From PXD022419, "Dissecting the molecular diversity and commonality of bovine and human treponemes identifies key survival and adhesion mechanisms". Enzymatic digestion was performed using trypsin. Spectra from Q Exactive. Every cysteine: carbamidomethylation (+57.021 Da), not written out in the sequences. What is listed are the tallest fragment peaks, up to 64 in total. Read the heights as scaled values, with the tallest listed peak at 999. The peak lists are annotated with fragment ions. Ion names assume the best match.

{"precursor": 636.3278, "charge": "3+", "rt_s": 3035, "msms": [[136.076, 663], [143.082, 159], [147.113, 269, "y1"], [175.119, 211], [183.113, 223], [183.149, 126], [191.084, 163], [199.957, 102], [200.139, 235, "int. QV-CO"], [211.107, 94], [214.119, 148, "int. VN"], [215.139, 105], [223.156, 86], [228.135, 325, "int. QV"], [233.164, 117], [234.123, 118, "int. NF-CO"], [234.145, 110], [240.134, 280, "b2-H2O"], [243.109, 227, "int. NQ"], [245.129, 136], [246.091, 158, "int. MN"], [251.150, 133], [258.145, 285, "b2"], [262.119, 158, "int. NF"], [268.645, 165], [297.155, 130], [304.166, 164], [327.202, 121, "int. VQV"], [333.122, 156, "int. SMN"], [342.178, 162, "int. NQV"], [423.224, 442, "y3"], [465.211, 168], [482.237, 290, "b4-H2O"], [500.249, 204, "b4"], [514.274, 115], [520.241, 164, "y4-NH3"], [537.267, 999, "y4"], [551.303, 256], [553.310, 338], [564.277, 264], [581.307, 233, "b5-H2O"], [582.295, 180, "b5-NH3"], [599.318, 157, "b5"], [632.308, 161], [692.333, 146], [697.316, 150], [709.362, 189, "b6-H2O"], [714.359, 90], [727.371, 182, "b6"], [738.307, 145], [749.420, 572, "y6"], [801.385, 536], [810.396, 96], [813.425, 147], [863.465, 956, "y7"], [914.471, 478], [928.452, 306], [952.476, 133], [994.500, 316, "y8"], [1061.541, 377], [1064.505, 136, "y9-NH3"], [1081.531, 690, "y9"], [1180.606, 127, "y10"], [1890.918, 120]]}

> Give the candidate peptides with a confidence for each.
1. EKNQVQVSMNLVNFEK [99%]

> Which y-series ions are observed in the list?
y1, y3, y4, y6, y7, y8, y9 and y10.

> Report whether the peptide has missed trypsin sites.
n = 1; after K2.

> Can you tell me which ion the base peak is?
Ion y4 is the peak at m/z 537.267: the last 4 residues (NFEK), charge 1+.

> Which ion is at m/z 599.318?
At m/z 599.318 the ion is b5, which denotes the first 5 residues (EKNQV), charge 1+.